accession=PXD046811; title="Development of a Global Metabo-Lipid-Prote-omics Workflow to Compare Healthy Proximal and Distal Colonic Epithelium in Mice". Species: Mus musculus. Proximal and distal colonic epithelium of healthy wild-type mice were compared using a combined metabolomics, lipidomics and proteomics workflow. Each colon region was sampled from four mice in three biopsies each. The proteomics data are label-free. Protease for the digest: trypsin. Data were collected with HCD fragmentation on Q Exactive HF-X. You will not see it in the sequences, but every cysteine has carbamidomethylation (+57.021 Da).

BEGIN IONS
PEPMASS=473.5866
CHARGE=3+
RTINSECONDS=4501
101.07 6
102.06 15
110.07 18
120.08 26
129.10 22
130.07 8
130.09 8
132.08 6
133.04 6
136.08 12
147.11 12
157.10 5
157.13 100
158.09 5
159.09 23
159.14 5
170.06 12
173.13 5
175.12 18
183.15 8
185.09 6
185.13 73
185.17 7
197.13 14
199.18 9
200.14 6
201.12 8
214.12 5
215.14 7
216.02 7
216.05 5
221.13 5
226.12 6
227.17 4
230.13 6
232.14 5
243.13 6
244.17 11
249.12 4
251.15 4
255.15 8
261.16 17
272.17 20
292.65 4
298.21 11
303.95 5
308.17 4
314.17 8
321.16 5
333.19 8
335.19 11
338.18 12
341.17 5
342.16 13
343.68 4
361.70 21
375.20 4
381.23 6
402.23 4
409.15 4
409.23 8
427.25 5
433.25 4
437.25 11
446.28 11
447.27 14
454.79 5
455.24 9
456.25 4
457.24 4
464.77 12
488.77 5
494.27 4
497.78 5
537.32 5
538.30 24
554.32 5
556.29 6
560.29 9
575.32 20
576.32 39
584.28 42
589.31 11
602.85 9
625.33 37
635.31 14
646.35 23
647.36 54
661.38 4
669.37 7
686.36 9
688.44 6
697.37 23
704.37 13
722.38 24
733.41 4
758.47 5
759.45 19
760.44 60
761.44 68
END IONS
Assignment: FGHLEIPSTVYR [0.99]
Modified residues: none
Elemental formula: C66H99N17O18
Calculated monoisotopic mass: 1417.7354 Da
Matched intensity: 27%
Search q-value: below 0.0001
Organism: Mus musculus
Precursor neutral mass: 1417.738 Da
Identified fragments: 102.06 (immonium E), 110.07 (immonium H), 120.08 (immonium F), 136.08 (immonium Y), 158.09 (y1-NH3), 175.12 (y1), 292.65 (b5^2+), 308.17 (internal GHL), 321.16 (y2-NH3), 338.18 (y2), 342.16 (b3), 361.70 (y6^2+), 409.23 (y7-H2O^2+), 427.25 (a4), 437.25 (y3), 455.24 (b4), 538.30 (y4), 556.29 (a5), 584.28 (b5), 625.33 (y5), 669.37 (a6), 697.37 (b6), 704.37 (y6-H2O), 722.38 (y6)
Probable co-eluting peptide: AILAELTGR, charge 2, m/z 472.28; its peaks: 185.13 (b2), 232.14 (y2), 298.21 (b3), 333.19 (y3), 575.32 (y5), 646.35 (y6)